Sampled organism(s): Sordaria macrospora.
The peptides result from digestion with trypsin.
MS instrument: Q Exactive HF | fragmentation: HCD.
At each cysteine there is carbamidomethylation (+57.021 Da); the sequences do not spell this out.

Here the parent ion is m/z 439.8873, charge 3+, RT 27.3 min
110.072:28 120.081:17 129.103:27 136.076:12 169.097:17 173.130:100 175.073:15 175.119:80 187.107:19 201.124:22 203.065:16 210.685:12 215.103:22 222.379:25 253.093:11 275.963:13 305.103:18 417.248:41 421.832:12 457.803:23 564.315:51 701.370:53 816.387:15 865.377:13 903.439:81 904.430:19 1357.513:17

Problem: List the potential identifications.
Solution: VDSLSDHFIER
Match confidence: 0.99
Other contenders: none

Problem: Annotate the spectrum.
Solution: internal SL-CO 173.130, y7 903.439, y1 175.119, y5 701.370, y4 564.315, y3 417.248, H immonium 110.072, b2 215.103, internal SL 201.124, a2 187.107, F immonium 120.081, internal DS 203.065, y6 816.387, internal DS-CO 175.073, internal DH 253.093

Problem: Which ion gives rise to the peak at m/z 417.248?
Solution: The annotation at m/z 417.248 is y3, which stands for the last 3 residues (IER), charge 1+.

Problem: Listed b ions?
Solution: b2.

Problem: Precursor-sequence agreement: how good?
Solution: Computed m/z 439.8860, giving +3.0 ppm error.